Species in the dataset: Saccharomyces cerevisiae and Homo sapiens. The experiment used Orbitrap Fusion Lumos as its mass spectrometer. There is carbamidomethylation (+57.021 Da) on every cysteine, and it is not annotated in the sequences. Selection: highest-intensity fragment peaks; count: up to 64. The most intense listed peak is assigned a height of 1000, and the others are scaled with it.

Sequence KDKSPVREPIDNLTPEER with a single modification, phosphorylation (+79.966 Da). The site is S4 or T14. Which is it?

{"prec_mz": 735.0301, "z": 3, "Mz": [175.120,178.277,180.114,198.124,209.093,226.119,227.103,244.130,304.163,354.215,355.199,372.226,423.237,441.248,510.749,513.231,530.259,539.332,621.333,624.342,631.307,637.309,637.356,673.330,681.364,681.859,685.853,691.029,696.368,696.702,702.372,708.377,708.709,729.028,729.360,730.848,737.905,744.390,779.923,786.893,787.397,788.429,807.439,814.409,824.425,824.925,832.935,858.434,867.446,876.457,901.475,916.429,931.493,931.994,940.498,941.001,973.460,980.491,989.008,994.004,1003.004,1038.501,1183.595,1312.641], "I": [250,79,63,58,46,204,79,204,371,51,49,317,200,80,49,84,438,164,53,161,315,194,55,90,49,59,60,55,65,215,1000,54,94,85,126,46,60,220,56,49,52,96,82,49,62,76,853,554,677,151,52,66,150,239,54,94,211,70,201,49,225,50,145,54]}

Localization to S4 is in line with y5 at 631.307, y14++ at 832.935 and y7 at 858.434; localization to T14 is not. KDKS[Phospho]PVREPIDNLTPEER, with S4 as the site.

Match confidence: firm
Matched peaks: y1 at 175.12; b2-H2O at 226.12; b2-NH3 at 227.10; b2 at 244.13; y2 at 304.16; b3-H2O at 354.22; b3-NH3 at 355.20; b3 at 372.23; b4-H3PO4 at 441.25; b8++ at 510.75; y4-NH3 at 513.23; y4 at 530.26; b11-H3PO4++ at 624.34; y5 at 631.31; b11++ at 673.33; b12-H3PO4++ at 681.36; b12-H3PO4++ iso1 at 681.86; parent-H3PO4+++ at 702.37; parent-H2O+++ at 729.03; parent-NH3+++ at 729.36; b13-H3PO4++ at 737.91; y6 at 744.39; b13++ at 786.89; b13++ iso1 at 787.40; b14-H3PO4++ at 788.43; y14-NH3++ at 824.43; y14-NH3++ iso1 at 824.93; y14++ at 832.94; y7 at 858.43; y15-H3PO4++ at 867.45; b16-H3PO4++ at 901.48; y15++ at 916.43; y16-H3PO4++ at 931.49; y16-H3PO4++ iso1 at 931.99; y8 at 973.46; y16++ at 980.49; y17-H3PO4++ at 989.01; y10 at 1183.60; y11 at 1312.64